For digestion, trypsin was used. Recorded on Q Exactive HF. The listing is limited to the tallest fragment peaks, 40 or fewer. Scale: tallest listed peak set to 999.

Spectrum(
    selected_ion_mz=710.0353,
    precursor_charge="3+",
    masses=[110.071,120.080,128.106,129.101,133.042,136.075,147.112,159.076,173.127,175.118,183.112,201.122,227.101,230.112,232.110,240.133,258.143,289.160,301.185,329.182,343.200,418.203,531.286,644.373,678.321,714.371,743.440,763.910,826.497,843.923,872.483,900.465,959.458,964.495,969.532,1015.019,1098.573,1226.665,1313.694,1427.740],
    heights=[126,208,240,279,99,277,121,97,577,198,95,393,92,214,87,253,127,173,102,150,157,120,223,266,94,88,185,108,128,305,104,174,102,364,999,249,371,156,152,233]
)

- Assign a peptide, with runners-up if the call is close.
  VTGAIC[Carbamidomethyl]VNSKEPEVLLENR
Chance of being right: 90%

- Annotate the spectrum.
  969.532 = y8, 173.127 = a2, 201.122 = b2, 1098.573 = y9, 964.495 = y17^2, 843.923 = y14^2, 644.373 = y5, 240.133 = b3-H2O, 1015.019 = y18^2, 1427.740 = y12, 531.286 = y4, 230.112 = internal-TGA, 175.118 = y1, 743.440 = y6, 900.465 = y15^2, 289.160 = y2, 1226.665 = y10, 1313.694 = y11, 329.182 = b4, 258.143 = b3, 418.203 = y3, 763.910 = y13^2, 872.483 = y7, 301.185 = a4, 133.042 = imm. C(cam), 159.076 = internal-TG, 183.112 = b2-H2O, 227.101 = internal-EP, 714.371 = y12^2

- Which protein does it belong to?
  Angiopoietin-related protein 2 (ANGPTL2, Q9UKU9), residues 65 to 83.